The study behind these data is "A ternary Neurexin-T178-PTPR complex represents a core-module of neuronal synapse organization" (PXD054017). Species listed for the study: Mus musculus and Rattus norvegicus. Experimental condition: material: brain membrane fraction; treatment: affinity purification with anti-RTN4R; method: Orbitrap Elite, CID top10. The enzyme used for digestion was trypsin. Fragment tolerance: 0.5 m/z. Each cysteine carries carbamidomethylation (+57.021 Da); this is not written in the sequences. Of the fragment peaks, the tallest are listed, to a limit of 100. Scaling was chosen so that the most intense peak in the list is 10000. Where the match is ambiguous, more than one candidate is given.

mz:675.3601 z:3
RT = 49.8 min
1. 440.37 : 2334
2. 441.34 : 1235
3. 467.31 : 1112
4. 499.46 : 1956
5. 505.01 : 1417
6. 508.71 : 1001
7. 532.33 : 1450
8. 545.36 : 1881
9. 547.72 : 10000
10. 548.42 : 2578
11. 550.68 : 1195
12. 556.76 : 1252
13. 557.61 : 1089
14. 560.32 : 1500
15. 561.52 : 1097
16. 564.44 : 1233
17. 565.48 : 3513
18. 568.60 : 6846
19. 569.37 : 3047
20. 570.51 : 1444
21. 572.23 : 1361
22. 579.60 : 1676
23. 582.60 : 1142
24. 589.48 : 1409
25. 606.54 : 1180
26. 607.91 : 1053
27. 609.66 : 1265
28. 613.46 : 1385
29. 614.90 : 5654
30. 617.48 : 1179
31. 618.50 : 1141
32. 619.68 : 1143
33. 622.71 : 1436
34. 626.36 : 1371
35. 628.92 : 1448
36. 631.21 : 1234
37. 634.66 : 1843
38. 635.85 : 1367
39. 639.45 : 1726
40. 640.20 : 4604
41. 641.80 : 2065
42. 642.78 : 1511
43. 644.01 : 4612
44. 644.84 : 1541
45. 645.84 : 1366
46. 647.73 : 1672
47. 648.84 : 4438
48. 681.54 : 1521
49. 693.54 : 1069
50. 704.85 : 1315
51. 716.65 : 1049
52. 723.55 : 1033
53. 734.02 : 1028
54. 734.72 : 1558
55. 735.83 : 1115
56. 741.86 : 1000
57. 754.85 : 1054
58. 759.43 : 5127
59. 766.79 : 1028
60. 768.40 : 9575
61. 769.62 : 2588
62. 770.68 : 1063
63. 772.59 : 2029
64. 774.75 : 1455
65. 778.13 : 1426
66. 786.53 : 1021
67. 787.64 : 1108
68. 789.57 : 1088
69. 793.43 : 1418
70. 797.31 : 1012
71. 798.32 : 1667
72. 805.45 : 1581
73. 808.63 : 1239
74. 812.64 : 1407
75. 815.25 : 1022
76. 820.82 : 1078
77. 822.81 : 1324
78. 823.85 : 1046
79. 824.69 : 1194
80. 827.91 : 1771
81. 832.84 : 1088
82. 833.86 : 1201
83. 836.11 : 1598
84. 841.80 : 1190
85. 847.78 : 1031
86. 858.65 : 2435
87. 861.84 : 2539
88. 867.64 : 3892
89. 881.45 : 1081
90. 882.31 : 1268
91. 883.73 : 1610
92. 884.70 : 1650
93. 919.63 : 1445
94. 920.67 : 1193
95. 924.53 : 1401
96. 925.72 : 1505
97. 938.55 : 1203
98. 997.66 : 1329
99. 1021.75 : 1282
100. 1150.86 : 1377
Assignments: 440.37 is y3, 568.60 is y4, 579.60 is b9++, 628.92 is b10++, 681.54 is y5, 768.40 is y6, 772.59 is y12++, 861.84 is b14++, 867.64 is y7, 881.45 is b7, 925.72 is b15++
Assignment: [-17.0265]-QLKQERDYLVSLQHQR (confidence 99%)
Modifications: cyclisation to pyroglutamate on the N-terminus
Precursor error: -0.7 ppm
Explained intensity: 19%
Bond coverage: 9 of 15
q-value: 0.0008
Residues the ladder does not order: Q1-Q4, E5-D7, Y8-L9